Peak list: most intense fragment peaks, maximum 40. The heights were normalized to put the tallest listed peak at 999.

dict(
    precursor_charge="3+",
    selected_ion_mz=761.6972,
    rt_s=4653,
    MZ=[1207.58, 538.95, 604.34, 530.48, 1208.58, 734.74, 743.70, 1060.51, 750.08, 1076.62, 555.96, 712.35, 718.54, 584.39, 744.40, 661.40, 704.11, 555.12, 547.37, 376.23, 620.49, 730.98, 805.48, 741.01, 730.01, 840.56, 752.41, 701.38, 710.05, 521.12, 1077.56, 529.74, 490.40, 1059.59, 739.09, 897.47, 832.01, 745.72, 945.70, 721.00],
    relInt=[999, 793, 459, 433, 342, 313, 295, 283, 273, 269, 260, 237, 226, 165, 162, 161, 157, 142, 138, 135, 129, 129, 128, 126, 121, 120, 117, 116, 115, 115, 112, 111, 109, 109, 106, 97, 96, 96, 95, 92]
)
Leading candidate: (tmt)-EGSTPEDDFPSSSGNGNK(tmt) 99%
PTMs: a TMT 6/10/11-plex tag on the N-terminus and a TMT 6/10/11-plex tag on K18 | Elemental formula: C89[13C]8H149N23[15N]2O38 | Calculated mass: 2282.0704 Da | Mass error: -0.3 ppm | Bonds covered: 9 of 17 | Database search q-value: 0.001 | Protein: Pre-mRNA-splicing regulator WTAP (Wtap, Q9ER69) | Location: 295-312 | Taxon: Mus musculus | Observed mass: 2282.070 Da | Order not shown by the fragments: E1-T4, E6-D8, P10-S12, S13-G14
Assignments: y_1 376.23 | y_2 490.40 | y_9²⁺ 538.95 | y_3 547.37 | b_4 or b_9²⁺ 604.34 | y_4 661.40 | b_5 701.38 | y_5 or y_12-H2O²⁺ 718.54 | b_12-H2O²⁺ 730.98 | y_6 805.48 | y_14²⁺ 840.56 | b_16²⁺ 897.47 | y_9-NH3 1059.59 | b_8 1060.51 | y_9 1076.62 | y_9 M+1 1077.56 | b_9 1207.58 | b_9 M+1 1208.58

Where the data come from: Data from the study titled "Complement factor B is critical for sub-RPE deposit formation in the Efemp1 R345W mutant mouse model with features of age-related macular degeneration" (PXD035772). The sample material stems from Mus musculus. Digest: trypsin. Which instrument and fragmentation? Orbitrap Fusion Lumos and CID. Fragment tolerance: 0.5 m/z.